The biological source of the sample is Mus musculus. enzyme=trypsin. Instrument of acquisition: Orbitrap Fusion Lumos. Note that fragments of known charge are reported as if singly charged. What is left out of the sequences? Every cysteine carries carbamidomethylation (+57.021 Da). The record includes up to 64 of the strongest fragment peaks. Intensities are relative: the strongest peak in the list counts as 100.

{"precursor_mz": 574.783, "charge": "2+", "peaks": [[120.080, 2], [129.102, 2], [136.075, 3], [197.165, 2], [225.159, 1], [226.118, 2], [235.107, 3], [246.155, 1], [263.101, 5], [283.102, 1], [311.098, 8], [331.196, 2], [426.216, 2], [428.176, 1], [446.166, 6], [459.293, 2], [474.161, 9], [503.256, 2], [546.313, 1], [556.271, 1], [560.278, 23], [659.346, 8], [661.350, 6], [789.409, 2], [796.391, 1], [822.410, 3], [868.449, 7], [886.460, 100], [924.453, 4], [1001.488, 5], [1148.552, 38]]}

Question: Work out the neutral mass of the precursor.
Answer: 1147.551 Da; that is (m/z − 1.00728) times 2.

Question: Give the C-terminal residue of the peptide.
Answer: That is lysine (K).

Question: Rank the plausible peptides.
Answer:
* FDPQSDKPSK (almost certain)

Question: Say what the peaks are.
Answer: 120.080: F immonium | 129.102: y1-H2O | 226.118: internal PQ | 235.107: a2 | 263.101: b2 | 331.196: y3 | 428.176: internal DPQS | 459.293: y4 | 556.271: internal PQSDK | 661.350: y6 | 789.409: y7 | 868.449: y8-H2O | 886.460: y8 | 1001.488: y9 | 1148.552: parent

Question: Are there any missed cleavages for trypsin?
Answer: None present.

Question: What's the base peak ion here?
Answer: The m/z 886.460 peak is y8, meaning the last 8 residues (PQSDKPSK), charge 1+.

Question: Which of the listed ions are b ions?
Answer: b2.

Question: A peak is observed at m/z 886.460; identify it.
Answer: Peak at m/z 886.460, assigned y8: the last 8 residues (PQSDKPSK), charge 1+.